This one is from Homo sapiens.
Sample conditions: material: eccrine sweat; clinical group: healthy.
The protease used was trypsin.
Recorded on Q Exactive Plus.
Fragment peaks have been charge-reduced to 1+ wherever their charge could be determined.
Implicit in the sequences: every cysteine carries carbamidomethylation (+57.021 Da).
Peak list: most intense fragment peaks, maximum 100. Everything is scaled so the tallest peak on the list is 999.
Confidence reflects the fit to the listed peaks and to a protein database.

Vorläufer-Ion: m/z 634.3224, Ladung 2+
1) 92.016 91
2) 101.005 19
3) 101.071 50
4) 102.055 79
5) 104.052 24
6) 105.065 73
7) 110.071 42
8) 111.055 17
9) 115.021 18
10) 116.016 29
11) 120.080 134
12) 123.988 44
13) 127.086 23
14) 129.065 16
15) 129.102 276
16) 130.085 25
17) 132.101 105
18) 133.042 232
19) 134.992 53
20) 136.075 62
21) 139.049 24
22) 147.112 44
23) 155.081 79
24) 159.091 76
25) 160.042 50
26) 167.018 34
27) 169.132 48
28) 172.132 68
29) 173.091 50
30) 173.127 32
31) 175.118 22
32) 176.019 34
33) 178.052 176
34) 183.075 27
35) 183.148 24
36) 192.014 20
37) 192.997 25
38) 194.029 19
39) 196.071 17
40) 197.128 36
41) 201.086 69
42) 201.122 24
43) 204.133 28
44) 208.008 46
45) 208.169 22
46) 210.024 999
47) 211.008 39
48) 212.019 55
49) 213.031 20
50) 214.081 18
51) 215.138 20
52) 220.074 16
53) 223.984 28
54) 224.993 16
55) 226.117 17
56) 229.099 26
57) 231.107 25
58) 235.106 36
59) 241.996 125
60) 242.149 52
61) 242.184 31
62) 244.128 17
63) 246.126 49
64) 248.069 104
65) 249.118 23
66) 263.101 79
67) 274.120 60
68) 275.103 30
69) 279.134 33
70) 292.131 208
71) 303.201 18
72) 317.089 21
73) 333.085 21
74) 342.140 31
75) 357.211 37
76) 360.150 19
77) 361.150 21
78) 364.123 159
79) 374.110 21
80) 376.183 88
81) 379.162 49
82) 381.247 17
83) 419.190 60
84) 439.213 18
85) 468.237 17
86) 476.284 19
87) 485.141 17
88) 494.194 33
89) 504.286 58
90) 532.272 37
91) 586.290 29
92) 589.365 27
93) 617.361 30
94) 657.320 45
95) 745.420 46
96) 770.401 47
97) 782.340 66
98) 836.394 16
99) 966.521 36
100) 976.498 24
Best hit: IKDFLQGSSCI (fairly high)
Modifications: only the fixed ones
Theoretical neutral mass: 1266.6278 Da
Precursor mass error: +1.9 ppm
Bond coverage: 7 of 10
Taxon: Homo sapiens
Fragment assignments:
| m/z | ion |
|---|---|
| 101.071 | immonium Q |
| 120.080 | immonium F |
| 132.101 | y1 |
| 133.042 | immonium C(cam) |
| 242.184 | b2 |
| 274.120 | y2-H2O |
| 292.131 | y2 |
| 357.211 | b3 |
| 361.150 | y3-H2O |
| 379.162 | y3 |
| 589.365 | a5 |
| 617.361 | b5 |
| 745.420 | b6 |
| 976.498 | b9 |